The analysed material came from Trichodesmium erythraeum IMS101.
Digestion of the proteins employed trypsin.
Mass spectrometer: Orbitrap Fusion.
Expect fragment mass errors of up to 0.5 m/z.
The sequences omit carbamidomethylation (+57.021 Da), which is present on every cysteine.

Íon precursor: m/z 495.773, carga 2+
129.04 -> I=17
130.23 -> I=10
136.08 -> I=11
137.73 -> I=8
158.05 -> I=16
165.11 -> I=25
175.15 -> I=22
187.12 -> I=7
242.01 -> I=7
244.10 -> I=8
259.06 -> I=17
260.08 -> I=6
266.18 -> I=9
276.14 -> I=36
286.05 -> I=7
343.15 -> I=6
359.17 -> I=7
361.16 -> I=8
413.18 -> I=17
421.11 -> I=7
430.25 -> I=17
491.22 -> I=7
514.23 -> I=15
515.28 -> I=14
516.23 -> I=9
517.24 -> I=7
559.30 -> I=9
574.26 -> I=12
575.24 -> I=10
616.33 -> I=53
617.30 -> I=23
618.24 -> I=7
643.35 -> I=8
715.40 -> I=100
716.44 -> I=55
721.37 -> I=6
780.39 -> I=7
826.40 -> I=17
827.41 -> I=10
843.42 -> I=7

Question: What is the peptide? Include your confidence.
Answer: {"FQVGEAIAR": "99%"}

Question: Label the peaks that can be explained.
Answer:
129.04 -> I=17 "none"
130.23 -> I=10 "none"
136.08 -> I=11 "none"
137.73 -> I=8 "none"
158.05 -> I=16 "y1-NH3"
165.11 -> I=25 "none"
175.15 -> I=22 "y1"
187.12 -> I=7 "none"
242.01 -> I=7 "none"
244.10 -> I=8 "none"
259.06 -> I=17 "b2-NH3"
260.08 -> I=6 "none"
266.18 -> I=9 "none"
276.14 -> I=36 "b2"
286.05 -> I=7 "none"
343.15 -> I=6 "none"
359.17 -> I=7 "y3"
361.16 -> I=8 "none"
413.18 -> I=17 "y8-H2O++ or y4-NH3"
421.11 -> I=7 "none"
430.25 -> I=17 "y4"
491.22 -> I=7 "none"
514.23 -> I=15 "none"
515.28 -> I=14 "none"
516.23 -> I=9 "none"
517.24 -> I=7 "none"
559.30 -> I=9 "y5"
574.26 -> I=12 "none"
575.24 -> I=10 "none"
616.33 -> I=53 "y6"
617.30 -> I=23 "y6 isotope"
618.24 -> I=7 "none"
643.35 -> I=8 "none"
715.40 -> I=100 "y7"
716.44 -> I=55 "y7 isotope"
721.37 -> I=6 "none"
780.39 -> I=7 "none"
826.40 -> I=17 "y8-NH3"
827.41 -> I=10 "y8-NH3 isotope"
843.42 -> I=7 "y8"

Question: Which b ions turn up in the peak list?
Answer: b2.